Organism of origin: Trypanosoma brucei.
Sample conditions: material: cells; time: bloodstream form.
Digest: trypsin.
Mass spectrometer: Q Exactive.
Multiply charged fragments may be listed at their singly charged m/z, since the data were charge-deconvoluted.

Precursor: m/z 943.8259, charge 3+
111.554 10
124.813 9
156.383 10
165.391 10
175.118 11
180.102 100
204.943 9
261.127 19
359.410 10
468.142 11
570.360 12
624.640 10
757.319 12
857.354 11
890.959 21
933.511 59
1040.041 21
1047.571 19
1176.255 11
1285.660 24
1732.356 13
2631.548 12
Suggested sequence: LM[Oxidation]FTELLANPSHLEAVNPVLQGYTR
Est. probability: 90%
Mods: oxidation on M2
Matched intensity: 36%
Bond coverage: 6 of 24
Protein match: oxoglutarate dehydrogenase (succinyl-transferring) (Tb11.01.1740, Q383T1)
Residues: 366-390
Neutral mass: 2828.456 Da
Order taken from the database: L1-M2, F3-L6, L7-N9, P10-V16, P18-T24
Peak identities: 175.118 y1, 261.127 b2, 890.959 y16(2+), 933.511 y8, 1040.041 y19(2+), 1047.571 y9